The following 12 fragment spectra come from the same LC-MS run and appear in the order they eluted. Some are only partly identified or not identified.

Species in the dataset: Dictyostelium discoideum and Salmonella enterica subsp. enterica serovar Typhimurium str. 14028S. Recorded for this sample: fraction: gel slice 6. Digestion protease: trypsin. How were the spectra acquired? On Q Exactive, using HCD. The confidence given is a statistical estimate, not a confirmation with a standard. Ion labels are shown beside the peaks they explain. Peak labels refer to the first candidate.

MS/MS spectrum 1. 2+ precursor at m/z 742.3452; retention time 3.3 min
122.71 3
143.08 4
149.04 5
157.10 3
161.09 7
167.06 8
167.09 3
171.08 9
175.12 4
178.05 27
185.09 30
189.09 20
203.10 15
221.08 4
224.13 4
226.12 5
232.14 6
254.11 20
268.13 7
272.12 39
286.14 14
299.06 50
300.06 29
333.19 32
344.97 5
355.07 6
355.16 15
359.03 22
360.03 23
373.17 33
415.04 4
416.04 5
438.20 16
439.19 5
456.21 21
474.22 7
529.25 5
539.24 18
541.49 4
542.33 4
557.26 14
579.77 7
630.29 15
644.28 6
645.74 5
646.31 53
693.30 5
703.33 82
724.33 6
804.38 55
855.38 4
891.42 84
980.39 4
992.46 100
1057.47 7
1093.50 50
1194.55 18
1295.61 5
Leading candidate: unidentified

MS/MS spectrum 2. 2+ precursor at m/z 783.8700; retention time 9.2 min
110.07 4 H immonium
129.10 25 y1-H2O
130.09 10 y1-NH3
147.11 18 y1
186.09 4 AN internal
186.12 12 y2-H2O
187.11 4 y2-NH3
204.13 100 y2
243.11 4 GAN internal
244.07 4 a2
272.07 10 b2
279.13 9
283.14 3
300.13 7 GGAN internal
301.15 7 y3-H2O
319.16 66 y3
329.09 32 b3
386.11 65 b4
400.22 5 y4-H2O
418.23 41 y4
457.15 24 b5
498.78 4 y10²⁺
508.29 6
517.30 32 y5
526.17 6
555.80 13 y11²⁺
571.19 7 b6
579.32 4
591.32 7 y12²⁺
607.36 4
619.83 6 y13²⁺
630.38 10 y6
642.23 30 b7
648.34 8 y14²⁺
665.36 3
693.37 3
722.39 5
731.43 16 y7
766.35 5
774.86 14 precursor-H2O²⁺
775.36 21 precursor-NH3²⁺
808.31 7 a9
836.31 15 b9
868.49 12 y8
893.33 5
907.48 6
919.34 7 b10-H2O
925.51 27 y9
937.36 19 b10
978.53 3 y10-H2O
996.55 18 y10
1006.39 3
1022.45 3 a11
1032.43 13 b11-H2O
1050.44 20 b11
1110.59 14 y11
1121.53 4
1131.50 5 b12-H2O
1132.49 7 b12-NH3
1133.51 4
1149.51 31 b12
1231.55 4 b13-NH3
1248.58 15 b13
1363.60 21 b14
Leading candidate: C(cam)Q(-nh3)GGANAGHTIVVDGK
Chance of being right: 90%

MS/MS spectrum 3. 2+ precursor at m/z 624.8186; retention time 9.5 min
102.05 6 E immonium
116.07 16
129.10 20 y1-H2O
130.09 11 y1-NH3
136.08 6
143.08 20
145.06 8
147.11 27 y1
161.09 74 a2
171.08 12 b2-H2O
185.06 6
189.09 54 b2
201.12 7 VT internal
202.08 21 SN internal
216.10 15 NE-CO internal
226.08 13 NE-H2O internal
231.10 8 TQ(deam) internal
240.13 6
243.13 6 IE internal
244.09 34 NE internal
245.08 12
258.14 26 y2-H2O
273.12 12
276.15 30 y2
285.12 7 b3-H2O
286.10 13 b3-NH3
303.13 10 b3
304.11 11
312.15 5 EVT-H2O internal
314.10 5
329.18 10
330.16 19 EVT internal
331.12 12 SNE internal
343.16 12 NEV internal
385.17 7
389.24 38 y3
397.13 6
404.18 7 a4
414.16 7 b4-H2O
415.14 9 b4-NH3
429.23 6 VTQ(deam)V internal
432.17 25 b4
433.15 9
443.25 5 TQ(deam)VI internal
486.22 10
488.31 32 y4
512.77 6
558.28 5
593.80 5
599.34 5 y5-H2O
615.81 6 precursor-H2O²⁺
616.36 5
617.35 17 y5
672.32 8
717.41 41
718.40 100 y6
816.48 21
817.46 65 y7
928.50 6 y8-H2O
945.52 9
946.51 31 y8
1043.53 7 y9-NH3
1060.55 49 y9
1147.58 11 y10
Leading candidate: TSNEVTQ(deam)VIEK
Chance of being right: 95%

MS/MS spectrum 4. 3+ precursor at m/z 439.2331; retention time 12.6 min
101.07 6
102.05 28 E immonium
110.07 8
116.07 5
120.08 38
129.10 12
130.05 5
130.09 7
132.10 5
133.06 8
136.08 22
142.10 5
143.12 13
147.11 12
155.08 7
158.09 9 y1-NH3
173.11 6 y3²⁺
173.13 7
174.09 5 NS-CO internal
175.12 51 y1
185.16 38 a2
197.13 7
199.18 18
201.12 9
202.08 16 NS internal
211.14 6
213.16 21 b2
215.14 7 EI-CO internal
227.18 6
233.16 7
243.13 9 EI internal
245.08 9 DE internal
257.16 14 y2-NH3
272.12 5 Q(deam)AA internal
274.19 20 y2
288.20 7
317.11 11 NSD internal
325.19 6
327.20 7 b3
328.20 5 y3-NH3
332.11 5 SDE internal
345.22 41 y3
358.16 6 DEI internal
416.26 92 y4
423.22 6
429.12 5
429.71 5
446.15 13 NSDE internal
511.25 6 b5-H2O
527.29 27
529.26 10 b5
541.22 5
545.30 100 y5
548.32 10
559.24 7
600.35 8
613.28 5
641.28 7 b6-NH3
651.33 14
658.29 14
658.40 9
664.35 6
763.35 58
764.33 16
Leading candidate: LVNSDEIQ(deam)AAVR
Chance of being right: 99%

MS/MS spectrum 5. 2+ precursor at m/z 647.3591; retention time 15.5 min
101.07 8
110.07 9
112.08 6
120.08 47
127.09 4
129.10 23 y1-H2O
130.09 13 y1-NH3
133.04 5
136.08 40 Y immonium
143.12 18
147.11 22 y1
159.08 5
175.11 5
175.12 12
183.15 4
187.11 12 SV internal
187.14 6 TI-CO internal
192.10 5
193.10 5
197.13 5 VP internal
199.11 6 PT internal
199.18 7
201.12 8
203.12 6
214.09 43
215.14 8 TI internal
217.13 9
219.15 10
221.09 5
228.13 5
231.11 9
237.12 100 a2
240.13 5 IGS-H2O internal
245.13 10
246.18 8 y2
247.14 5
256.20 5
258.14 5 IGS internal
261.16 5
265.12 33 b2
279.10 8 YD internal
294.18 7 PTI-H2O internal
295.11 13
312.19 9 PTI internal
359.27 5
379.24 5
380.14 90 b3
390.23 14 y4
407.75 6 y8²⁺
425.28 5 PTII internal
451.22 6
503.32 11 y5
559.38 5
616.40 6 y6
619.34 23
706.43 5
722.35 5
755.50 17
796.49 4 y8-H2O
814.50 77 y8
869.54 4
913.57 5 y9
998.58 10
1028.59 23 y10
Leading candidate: TYDVPTIIGSVK at M+1
Chance of being right: 99%

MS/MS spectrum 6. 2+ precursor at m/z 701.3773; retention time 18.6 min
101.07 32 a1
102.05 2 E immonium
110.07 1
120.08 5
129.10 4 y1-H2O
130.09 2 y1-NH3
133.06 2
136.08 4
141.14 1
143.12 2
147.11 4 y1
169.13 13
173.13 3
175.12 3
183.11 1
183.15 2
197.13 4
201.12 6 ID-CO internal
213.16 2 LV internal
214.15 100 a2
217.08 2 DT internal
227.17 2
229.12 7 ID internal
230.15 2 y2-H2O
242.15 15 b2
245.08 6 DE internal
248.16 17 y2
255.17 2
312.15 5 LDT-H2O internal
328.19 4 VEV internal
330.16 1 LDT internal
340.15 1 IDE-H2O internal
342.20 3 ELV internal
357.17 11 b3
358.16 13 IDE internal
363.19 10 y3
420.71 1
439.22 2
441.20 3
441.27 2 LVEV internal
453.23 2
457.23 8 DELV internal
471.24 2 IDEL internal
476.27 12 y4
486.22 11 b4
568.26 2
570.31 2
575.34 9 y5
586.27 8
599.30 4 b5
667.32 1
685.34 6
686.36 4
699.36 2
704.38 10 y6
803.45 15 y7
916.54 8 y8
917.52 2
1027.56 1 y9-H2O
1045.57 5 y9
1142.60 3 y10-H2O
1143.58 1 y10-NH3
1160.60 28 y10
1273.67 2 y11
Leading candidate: (cam)-AIDELVEVLDTK
Chance of being right: 70%

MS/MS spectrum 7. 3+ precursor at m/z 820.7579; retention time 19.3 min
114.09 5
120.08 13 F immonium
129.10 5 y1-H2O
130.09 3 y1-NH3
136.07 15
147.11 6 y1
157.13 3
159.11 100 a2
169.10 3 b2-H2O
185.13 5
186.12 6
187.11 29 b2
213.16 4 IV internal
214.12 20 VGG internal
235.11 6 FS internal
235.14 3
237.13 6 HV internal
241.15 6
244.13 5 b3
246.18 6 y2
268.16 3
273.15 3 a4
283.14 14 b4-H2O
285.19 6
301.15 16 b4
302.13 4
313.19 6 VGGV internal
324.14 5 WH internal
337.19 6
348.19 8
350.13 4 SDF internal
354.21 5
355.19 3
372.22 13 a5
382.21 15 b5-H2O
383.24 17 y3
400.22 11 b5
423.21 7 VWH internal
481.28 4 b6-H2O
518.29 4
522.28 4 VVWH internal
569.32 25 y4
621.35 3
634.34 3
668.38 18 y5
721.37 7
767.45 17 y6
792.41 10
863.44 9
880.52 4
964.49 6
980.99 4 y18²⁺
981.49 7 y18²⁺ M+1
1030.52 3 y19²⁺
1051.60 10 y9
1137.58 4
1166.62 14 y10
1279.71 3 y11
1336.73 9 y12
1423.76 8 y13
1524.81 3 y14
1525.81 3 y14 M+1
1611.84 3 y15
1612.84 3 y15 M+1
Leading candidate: SVGGVVSDFSTSGLDGNIVVWHVK at M+1
Chance of being right: 99%

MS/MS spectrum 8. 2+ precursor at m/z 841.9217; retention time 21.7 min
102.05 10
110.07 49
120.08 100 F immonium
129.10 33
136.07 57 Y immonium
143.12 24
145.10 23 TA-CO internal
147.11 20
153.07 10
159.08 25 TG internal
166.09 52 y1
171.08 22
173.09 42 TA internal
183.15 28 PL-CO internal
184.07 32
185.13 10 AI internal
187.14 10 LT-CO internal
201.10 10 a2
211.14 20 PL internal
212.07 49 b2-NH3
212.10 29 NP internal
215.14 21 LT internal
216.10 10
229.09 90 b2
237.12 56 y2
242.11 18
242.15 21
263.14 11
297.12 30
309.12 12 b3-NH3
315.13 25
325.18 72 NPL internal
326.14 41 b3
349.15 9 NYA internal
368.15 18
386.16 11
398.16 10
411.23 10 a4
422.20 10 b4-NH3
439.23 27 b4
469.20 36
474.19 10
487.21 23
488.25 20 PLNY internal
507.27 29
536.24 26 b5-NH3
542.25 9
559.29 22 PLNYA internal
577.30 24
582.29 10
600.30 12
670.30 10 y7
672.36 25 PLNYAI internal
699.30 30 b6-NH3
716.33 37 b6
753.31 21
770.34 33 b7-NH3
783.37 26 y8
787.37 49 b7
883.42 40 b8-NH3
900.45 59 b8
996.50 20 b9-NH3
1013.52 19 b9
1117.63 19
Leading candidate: NNPLNYAILTGSSTAF
Chance of being right: 99%

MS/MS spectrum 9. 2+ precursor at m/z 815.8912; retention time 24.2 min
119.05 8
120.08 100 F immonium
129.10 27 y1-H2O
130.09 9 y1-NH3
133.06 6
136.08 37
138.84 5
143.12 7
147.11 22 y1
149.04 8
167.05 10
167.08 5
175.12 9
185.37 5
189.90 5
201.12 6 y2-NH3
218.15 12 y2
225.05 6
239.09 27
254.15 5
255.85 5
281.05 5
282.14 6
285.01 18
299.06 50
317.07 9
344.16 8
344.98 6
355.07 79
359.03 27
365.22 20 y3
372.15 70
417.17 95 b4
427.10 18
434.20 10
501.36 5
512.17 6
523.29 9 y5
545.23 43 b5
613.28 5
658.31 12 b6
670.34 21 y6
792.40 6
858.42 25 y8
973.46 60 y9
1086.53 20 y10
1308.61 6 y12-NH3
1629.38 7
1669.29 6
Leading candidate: SAFE(-h2o)QLDSTFGTFAK
Chance of being right: 60%
Alternatives: S(-h2o)AFEQLDSTFGTFAK (confidence 30%)
Localization is not certain.

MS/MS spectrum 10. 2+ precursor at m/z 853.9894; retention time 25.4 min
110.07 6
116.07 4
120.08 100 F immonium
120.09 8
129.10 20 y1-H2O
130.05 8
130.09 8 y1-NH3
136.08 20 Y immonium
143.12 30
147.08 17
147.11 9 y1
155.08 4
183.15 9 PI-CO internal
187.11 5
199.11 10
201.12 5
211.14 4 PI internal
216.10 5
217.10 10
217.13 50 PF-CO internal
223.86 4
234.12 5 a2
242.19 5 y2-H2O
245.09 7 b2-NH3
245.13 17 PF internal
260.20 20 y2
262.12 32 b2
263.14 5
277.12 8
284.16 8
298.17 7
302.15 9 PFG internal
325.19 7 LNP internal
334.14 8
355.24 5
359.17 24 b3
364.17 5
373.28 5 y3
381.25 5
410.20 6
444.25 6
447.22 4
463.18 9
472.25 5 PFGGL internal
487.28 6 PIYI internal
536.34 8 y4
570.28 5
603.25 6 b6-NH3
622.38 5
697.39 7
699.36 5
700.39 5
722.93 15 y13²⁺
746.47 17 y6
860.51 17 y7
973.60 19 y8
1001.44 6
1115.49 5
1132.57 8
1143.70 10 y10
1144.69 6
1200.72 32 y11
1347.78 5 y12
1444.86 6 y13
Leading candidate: FNPFGGLLNPIYILK at M+1
Chance of being right: 99%

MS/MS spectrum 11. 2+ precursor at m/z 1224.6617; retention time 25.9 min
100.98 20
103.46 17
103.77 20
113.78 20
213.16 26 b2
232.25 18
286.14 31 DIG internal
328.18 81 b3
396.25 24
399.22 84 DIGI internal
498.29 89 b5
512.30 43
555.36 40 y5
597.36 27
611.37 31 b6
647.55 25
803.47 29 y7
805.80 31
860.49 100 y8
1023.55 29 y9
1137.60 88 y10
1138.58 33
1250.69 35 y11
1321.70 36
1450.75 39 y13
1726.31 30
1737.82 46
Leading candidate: LVDIGIVSAEEALNYGFTGPLLR at M+1
Chance of being right: 99%

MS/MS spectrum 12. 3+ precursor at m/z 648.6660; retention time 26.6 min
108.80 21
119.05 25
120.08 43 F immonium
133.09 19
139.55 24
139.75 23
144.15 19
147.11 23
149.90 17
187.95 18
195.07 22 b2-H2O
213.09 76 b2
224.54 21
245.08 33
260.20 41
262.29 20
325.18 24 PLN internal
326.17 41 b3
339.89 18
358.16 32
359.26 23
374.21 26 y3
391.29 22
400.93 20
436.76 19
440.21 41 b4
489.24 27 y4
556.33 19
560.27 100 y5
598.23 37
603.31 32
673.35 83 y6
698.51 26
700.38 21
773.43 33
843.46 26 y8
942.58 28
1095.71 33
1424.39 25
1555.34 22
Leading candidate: (fo)-SPLNLFDTANGLIADAQR
Chance of being right: 40%